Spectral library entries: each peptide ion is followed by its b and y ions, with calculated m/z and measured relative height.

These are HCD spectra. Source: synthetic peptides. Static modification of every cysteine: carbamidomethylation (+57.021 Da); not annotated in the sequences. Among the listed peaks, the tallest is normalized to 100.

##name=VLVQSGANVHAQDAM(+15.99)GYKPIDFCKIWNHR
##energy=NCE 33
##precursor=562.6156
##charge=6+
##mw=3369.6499
| n | Mass | RA | label |
| :--- | :--- | :--- | :--- |
| 1 | 175.119 | 32 | y1 |
| 2 | 213.160 | 100 | b2 |
| 3 | 312.178 | 28 | y2 |
| 4 | 312.228 | 11 | b3 |
| 5 | 363.196 | 14 | y5++ |
| 6 | 387.531 | 4 | y8+++ |
| 7 | 426.221 | 19 | y3 |
| 8 | 427.243 | 17 | y6++ |
| 9 | 495.919 | 4 | y11+++ |
| 10 | 507.259 | 15 | y7++ |
| 11 | 538.617 | 5 | y12+++ |
| 12 | 580.793 | 29 | y8++ |
| 13 | 611.979 | 7 | y14+++ |
| 14 | 612.300 | 75 | y4 |
| 15 | 629.312 | 6 | b18+++ |
| 16 | 638.306 | 12 | y9++ |
| 17 | 660.339 | 6 | b13++ |
| 18 | 660.991 | 9 | y15+++ |
| 19 | 661.663 | 7 | b19+++ |
| 20 | 684.670 | 4 | y16+++ |
| 21 | 694.848 | 5 | y10++ |
| 22 | 695.857 | 7 | b14++ |
| 23 | 725.384 | 45 | y5 |
| 24 | 743.375 | 56 | y11++ |
| 25 | 789.377 | 9 | y19+++ |
| 26 | 807.422 | 8 | y12++ |
| 27 | 835.063 | 7 | y20+++ |
| 28 | 853.479 | 13 | y6 |
| 29 | 917.464 | 8 | y14++ |
| 30 | 1013.510 | 5 | y7 |
//

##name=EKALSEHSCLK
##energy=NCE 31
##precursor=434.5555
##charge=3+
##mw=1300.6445
| n | Mass | RA | label |
| :--- | :--- | :--- | :--- |
| 1 | 147.113 | 32 | y1 |
| 2 | 258.145 | 3 | b2 |
| 3 | 260.197 | 10 | y2 |
| 4 | 322.663 | 42 | y5++ |
| 5 | 387.184 | 5 | y6++ |
| 6 | 420.228 | 12 | y3 |
| 7 | 430.700 | 72 | y7++ |
| 8 | 487.242 | 46 | y8++ |
| 9 | 507.260 | 62 | y4 |
| 10 | 522.761 | 100 | y9++ |
| 11 | 529.298 | 4 | b5 |
| 12 | 578.277 | 8 | b10++ |
| 13 | 586.808 | 9 | y10++ |
| 14 | 644.318 | 30 | y5 |
| 15 | 773.361 | 13 | y6 |
| 16 | 860.393 | 39 | y7 |
| 17 | 973.477 | 4 | y8 |
//

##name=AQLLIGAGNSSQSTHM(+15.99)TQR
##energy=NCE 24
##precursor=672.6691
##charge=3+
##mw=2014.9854
| n | Mass | RA | label |
| :--- | :--- | :--- | :--- |
| 1 | 175.119 | 1 | y1 |
| 2 | 200.103 | 35 | b2 |
| 3 | 303.178 | 1 | y2 |
| 4 | 313.187 | 37 | b3 |
| 5 | 404.225 | 1 | y3 |
| 6 | 426.271 | 21 | b4 |
| 7 | 539.355 | 8 | b5 |
| 8 | 546.249 | 1 | y9++ |
| 9 | 551.261 | 2 | y4 |
| 10 | 589.765 | 2 | y10++ |
| 11 | 596.377 | 1 | b6 |
| 12 | 646.786 | 3 | y11++ |
| 13 | 667.414 | 1 | b7 |
| 14 | 675.297 | 17 | y12++ |
| 15 | 688.320 | 2 | y5 |
| 16 | 710.815 | 13 | y13++ |
| 17 | 724.435 | 1 | b8 |
| 18 | 739.326 | 100 | y14++ |
| 19 | 789.367 | 1 | y6 |
| 20 | 795.868 | 68 | y15++ |
| 21 | 852.410 | 40 | y16++ |
| 22 | 876.399 | 2 | y7 |
| 23 | 908.952 | 40 | y17++ |
| 24 | 1004.458 | 1 | y8 |
| 25 | 1091.490 | 1 | y9 |
| 26 | 1178.522 | 1 | y10 |
| 27 | 1349.586 | 1 | y12 |
| 28 | 1477.645 | 1 | y14 |
//

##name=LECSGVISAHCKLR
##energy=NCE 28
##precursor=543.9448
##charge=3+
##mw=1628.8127
| n | Mass | RA | label |
| :--- | :--- | :--- | :--- |
| 1 | 175.119 | 3 | y1 |
| 2 | 243.134 | 26 | b2 |
| 3 | 288.203 | 1 | y2 |
| 4 | 288.668 | 1 | y4++ |
| 5 | 357.197 | 2 | y5++ |
| 6 | 392.716 | 1 | y6++ |
| 7 | 403.165 | 5 | b3 |
| 8 | 416.298 | 1 | y3 |
| 9 | 436.232 | 5 | y7++ |
| 10 | 490.197 | 1 | b4 |
| 11 | 492.774 | 10 | y8++ |
| 12 | 527.753 | 1 | b10++ |
| 13 | 542.308 | 3 | y9++ |
| 14 | 547.218 | 1 | b5 |
| 15 | 570.819 | 18 | y10++ |
| 16 | 576.329 | 3 | y4 |
| 17 | 614.335 | 33 | y11++ |
| 18 | 646.286 | 1 | b6 |
| 19 | 671.816 | 1 | b12++ |
| 20 | 694.350 | 100 | y12++ |
| 21 | 713.388 | 5 | y5 |
| 22 | 728.358 | 1 | b13++ |
| 23 | 758.872 | 23 | y13++ |
| 24 | 759.371 | 22 | b7 |
| 25 | 784.425 | 3 | y6 |
| 26 | 871.457 | 8 | y7 |
| 27 | 984.541 | 6 | y8 |
| 28 | 1083.609 | 1 | y9 |
| 29 | 1140.631 | 1 | y10 |
| 30 | 1227.663 | 1 | y11 |
//

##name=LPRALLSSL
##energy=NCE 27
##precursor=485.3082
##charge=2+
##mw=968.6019
| n | Mass | RA | label |
| :--- | :--- | :--- | :--- |
| 1 | 132.102 | 54 | y1 |
| 2 | 211.144 | 1 | b2 |
| 3 | 219.134 | 86 | y2 |
| 4 | 276.187 | 3 | b5++ |
| 5 | 306.166 | 15 | y3 |
| 6 | 332.729 | 5 | b6++ |
| 7 | 367.245 | 9 | b3 |
| 8 | 376.245 | 4 | b7++ |
| 9 | 419.250 | 3 | y4 |
| 10 | 419.761 | 7 | b8++ |
| 11 | 428.766 | 6 | y8++ |
| 12 | 438.282 | 5 | b4 |
| 13 | 551.366 | 38 | b5 |
| 14 | 664.450 | 100 | b6 |
| 15 | 751.482 | 91 | b7 |
| 16 | 759.472 | 6 | y7 |
| 17 | 838.515 | 75 | b8 |
| 18 | 856.525 | 23 | y8 |
//

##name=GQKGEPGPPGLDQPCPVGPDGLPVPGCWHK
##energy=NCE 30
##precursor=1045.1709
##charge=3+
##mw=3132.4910
| n | Mass | RA | label |
| :--- | :--- | :--- | :--- |
| 1 | 186.087 | 4 | b2 |
| 2 | 284.172 | 7 | y2 |
| 3 | 314.182 | 2 | b3 |
| 4 | 371.204 | 3 | b4 |
| 5 | 392.682 | 3 | y6++ |
| 6 | 470.251 | 6 | y3 |
| 7 | 490.742 | 3 | y8++ |
| 8 | 500.246 | 47 | b5 |
| 9 | 597.299 | 5 | b6 |
| 10 | 631.312 | 7 | b13++ |
| 11 | 654.321 | 10 | b7 |
| 12 | 681.835 | 6 | y12++ |
| 13 | 687.303 | 2 | y5 |
| 14 | 710.346 | 11 | y13++ |
| 15 | 759.854 | 11 | b15++ |
| 16 | 784.356 | 100 | y6 |
| 17 | 808.406 | 19 | y15++ |
| 18 | 857.914 | 9 | b17++ |
| 19 | 883.424 | 4 | y7 |
| 20 | 886.425 | 4 | b18++ |
| 21 | 936.948 | 5 | y17++ |
| 22 | 980.477 | 74 | y8 |
| 23 | 992.465 | 10 | b20++ |
| 24 | 1018.532 | 5 | b11 |
| 25 | 1077.518 | 8 | b22++ |
| 26 | 1093.561 | 4 | y9 |
| 27 | 1133.559 | 11 | b12 |
| 28 | 1150.583 | 14 | y10 |
| 29 | 1175.578 | 4 | b24++ |
| 30 | 1261.617 | 19 | b13 |
| 31 | 1265.609 | 3 | y11 |
| 32 | 1317.633 | 7 | y25++ |
| 33 | 1362.662 | 15 | y12 |
| 34 | 1419.684 | 24 | y13 |
| 35 | 1518.701 | 13 | b15 |
| 36 | 1518.752 | 13 | y14 |
| 37 | 1615.805 | 10 | y15 |
| 38 | 1714.822 | 6 | b17 |
//

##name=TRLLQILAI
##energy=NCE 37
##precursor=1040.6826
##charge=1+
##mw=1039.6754
| n | Mass | RA | label |
| :--- | :--- | :--- | :--- |
| 1 | 258.156 | 100 | b2 |
| 2 | 612.383 | 57 | b5 |
| 3 | 725.467 | 47 | b6 |
| 4 | 838.551 | 49 | b7 |
| 5 | 939.635 | 53 | y8 |
//

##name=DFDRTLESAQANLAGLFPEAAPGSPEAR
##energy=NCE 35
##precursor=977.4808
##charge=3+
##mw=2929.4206
| n | Mass | RA | label |
| :--- | :--- | :--- | :--- |
| 1 | 175.119 | 14 | y1 |
| 2 | 246.156 | 12 | y2 |
| 3 | 357.182 | 4 | y7++ |
| 4 | 472.251 | 9 | y4 |
| 5 | 482.722 | 3 | b8++ |
| 6 | 518.241 | 3 | b9++ |
| 7 | 541.267 | 9 | y11++ |
| 8 | 582.270 | 10 | b10++ |
| 9 | 616.305 | 5 | y6 |
| 10 | 617.789 | 12 | b11++ |
| 11 | 674.810 | 9 | b12++ |
| 12 | 713.358 | 65 | y7 |
| 13 | 731.352 | 27 | b13++ |
| 14 | 748.362 | 8 | b6 |
| 15 | 766.871 | 3 | b14++ |
| 16 | 784.395 | 21 | y8 |
| 17 | 795.381 | 3 | b15++ |
| 18 | 855.432 | 21 | y9 |
| 19 | 877.405 | 17 | b7 |
| 20 | 964.437 | 9 | b8 |
| 21 | 984.474 | 9 | y10 |
| 22 | 1035.474 | 12 | b9 |
| 23 | 1081.527 | 100 | y11 |
| 24 | 1163.533 | 11 | b10 |
| 25 | 1228.596 | 24 | y12 |
| 26 | 1234.570 | 6 | b11 |
| 27 | 1348.613 | 9 | b12 |
| 28 | 1398.701 | 9 | y14 |
| 29 | 1469.738 | 8 | y15 |
| 30 | 1589.755 | 8 | b15 |
| 31 | 1702.839 | 3 | b16 |
//

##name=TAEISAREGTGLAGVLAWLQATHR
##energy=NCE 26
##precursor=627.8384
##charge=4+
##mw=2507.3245
| n | Mass | RA | label |
| :--- | :--- | :--- | :--- |
| 1 | 173.092 | 57 | b2 |
| 2 | 175.119 | 5 | y1 |
| 3 | 207.116 | 2 | y3++ |
| 4 | 302.135 | 31 | b3 |
| 5 | 312.178 | 2 | y2 |
| 6 | 363.206 | 2 | y6++ |
| 7 | 413.226 | 4 | y3 |
| 8 | 415.219 | 4 | b4 |
| 9 | 456.246 | 3 | y7++ |
| 10 | 479.277 | 2 | y13+++ |
| 11 | 484.263 | 6 | y4 |
| 12 | 491.764 | 5 | y8++ |
| 13 | 508.754 | 1 | b10++ |
| 14 | 548.307 | 10 | y9++ |
| 15 | 593.807 | 2 | b12++ |
| 16 | 597.841 | 3 | y10++ |
| 17 | 612.321 | 16 | y5 |
| 18 | 626.352 | 12 | y11++ |
| 19 | 629.325 | 2 | b13++ |
| 20 | 657.836 | 2 | b14++ |
| 21 | 661.870 | 14 | y12++ |
| 22 | 669.701 | 10 | y19+++ |
| 23 | 698.712 | 49 | y20+++ |
| 24 | 718.412 | 2 | y13++ |
| 25 | 725.405 | 12 | y6 |
| 26 | 736.406 | 45 | y21+++ |
| 27 | 746.923 | 5 | y14++ |
| 28 | 763.912 | 2 | b16++ |
| 29 | 779.421 | 100 | y22+++ |
| 30 | 799.431 | 3 | b17++ |
| 31 | 803.100 | 13 | y23+++ |
| 32 | 911.485 | 8 | y7 |
| 33 | 949.013 | 3 | b19++ |
| 34 | 982.522 | 7 | y8 |
| 35 | 1095.606 | 3 | y9 |
//

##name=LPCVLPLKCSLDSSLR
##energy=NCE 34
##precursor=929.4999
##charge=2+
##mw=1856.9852
| n | Mass | RA | label |
| :--- | :--- | :--- | :--- |
| 1 | 175.119 | 5 | y1 |
| 2 | 211.144 | 8 | b2 |
| 3 | 371.175 | 21 | b3 |
| 4 | 462.267 | 21 | y4 |
| 5 | 470.243 | 33 | b4 |
| 6 | 533.271 | 5 | y9++ |
| 7 | 577.294 | 2 | y5 |
| 8 | 583.327 | 9 | b5 |
| 9 | 638.340 | 10 | y11++ |
| 10 | 690.378 | 2 | y6 |
| 11 | 694.882 | 7 | y12++ |
| 12 | 777.410 | 5 | y7 |
| 13 | 824.431 | 4 | y14++ |
| 14 | 872.958 | 22 | y15++ |
| 15 | 937.441 | 16 | y8 |
| 16 | 1065.536 | 9 | y9 |
| 17 | 1178.620 | 6 | y10 |
| 18 | 1275.673 | 100 | y11 |
| 19 | 1388.757 | 22 | y12 |
| 20 | 1487.825 | 7 | y13 |
| 21 | 1647.856 | 7 | y14 |
//

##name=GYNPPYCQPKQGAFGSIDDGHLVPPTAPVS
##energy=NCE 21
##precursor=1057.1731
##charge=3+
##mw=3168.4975
| n | Mass | RA | label |
| :--- | :--- | :--- | :--- |
| 1 | 221.092 | 2 | b2 |
| 2 | 302.171 | 49 | y3 |
| 3 | 335.135 | 5 | b3 |
| 4 | 373.208 | 10 | y4 |
| 5 | 571.309 | 2 | y6 |
| 6 | 668.361 | 71 | y7 |
| 7 | 933.436 | 3 | b17++ |
| 8 | 980.393 | 2 | b8 |
| 9 | 1095.563 | 2 | y22++ |
| 10 | 1202.045 | 5 | b22++ |
| 11 | 1251.579 | 100 | b23++ |
| 12 | 1300.105 | 3 | b24++ |
| 13 | 1369.666 | 2 | y26++ |
| 14 | 1418.192 | 11 | y27++ |
| 15 | 1434.674 | 55 | b27++ |
//

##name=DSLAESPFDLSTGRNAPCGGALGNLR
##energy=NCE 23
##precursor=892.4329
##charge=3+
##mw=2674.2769
| n | Mass | RA | label |
| :--- | :--- | :--- | :--- |
| 1 | 175.119 | 4 | y1 |
| 2 | 203.066 | 5 | b2 |
| 3 | 316.150 | 17 | b3 |
| 4 | 387.187 | 21 | b4 |
| 5 | 507.761 | 12 | y10++ |
| 6 | 516.230 | 14 | b5 |
| 7 | 543.280 | 3 | y11++ |
| 8 | 603.262 | 8 | b6 |
| 9 | 706.862 | 8 | y14++ |
| 10 | 757.386 | 15 | y15++ |
| 11 | 800.902 | 17 | y16++ |
| 12 | 831.392 | 5 | b16++ |
| 13 | 857.444 | 17 | y17++ |
| 14 | 914.958 | 15 | y18++ |
| 15 | 988.492 | 7 | y19++ |
| 16 | 1014.515 | 16 | y10 |
| 17 | 1037.018 | 100 | y20++ |
| 18 | 1075.494 | 3 | b10 |
| 19 | 1080.534 | 90 | y21++ |
| 20 | 1145.056 | 56 | y22++ |
| 21 | 1180.574 | 43 | y23++ |
| 22 | 1199.595 | 3 | y12 |
| 23 | 1237.116 | 4 | y24++ |
//